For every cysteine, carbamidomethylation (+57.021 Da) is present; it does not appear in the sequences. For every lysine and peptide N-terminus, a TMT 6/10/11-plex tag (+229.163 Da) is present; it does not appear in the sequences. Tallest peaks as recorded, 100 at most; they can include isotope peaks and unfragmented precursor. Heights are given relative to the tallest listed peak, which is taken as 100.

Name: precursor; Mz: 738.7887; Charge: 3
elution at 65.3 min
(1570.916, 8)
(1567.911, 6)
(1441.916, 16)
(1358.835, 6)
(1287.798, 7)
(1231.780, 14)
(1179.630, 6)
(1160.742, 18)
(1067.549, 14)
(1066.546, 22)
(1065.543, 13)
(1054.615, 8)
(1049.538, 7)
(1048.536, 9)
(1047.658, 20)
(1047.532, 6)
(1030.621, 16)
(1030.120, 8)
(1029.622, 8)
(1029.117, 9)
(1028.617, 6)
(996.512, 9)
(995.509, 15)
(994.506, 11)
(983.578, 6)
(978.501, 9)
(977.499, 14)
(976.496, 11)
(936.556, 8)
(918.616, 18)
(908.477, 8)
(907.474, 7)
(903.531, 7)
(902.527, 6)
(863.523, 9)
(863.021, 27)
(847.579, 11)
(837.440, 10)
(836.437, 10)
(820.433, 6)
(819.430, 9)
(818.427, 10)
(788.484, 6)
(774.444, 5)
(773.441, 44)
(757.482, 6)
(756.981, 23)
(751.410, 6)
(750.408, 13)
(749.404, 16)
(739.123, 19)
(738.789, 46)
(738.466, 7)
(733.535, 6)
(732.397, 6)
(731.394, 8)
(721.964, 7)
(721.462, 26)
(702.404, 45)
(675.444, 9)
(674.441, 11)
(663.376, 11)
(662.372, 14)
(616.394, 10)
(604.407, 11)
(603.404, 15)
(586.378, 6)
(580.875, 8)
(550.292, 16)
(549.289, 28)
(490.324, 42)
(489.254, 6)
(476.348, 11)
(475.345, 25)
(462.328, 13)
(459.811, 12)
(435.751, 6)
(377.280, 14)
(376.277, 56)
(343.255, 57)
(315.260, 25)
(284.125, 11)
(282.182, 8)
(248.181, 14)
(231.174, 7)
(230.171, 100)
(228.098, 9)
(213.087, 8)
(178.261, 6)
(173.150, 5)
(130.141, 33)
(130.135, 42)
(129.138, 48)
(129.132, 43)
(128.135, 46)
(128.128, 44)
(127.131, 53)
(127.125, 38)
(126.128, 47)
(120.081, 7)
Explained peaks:
| m/z | ion |
|---|---|
| 120.08 | immonium F |
| 126.13 | reporter |
| 127.13 | reporter |
| 127.13 | reporter |
| 128.13 | reporter |
| 128.14 | reporter |
| 129.13 | reporter |
| 129.14 | reporter |
| 130.14 | reporter |
| 130.14 | reporter |
| 213.09 | internal PD |
| 230.17 | whole tag |
| 231.17 | whole tag 13C |
| 282.18 | internal APL |
| 284.13 | internal PDA |
| 315.26 | a1+ |
| 343.26 | b1+ |
| 376.28 | y1+ |
| 377.28 | y1+ 13C |
| 459.81 | y4++ |
| 462.33 | a2+ |
| 490.32 | b2+ |
| 580.88 | y6++ |
| 616.39 | y7++ |
| 702.40 | b4+ |
| 721.46 | y9++ |
| 721.96 | y9++ 13C |
| 733.54 | y2+ |
| 738.79 | prec+++ |
| 739.12 | prec+++ 13C |
| 756.98 | y10++ |
| 757.48 | y10++ 13C |
| 773.44 | b5+ |
| 774.44 | b5+ 13C |
| 847.58 | y3+ |
| 863.02 | y12++ |
| 863.52 | y12++ 13C |
| 918.62 | y4+ |
| 936.56 | y13++ |
| 983.58 | b7+ |
| 1047.66 | y5+ |
| 1054.62 | b8+ |
| 1160.74 | y6+ |
| 1231.78 | y7+ |
| 1441.92 | y9+ |
Peptide call: LFPDAPLALEANKK 99%
Formula: C95[13C]12H175N20[15N]3O26
Monoisotopic mass: 2213.3392 Da
Share of listed intensity explained: 67%
Bonds covered: 11 of 13
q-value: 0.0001
Observed mass: 2213.344 Da
Residues whose order the peaks leave open: P3-D4, P6-L7

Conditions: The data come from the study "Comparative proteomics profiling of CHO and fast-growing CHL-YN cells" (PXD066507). The origin of the sample is Cricetulus griseus. Sample details: tmt channels: CHO-K1-IgG cells, CHL-YN-IgG cells, lung tissue (triplicates); fraction: 24. The peptides result from digestion with trypsin. Acquired on Orbitrap Fusion Lumos with HCD.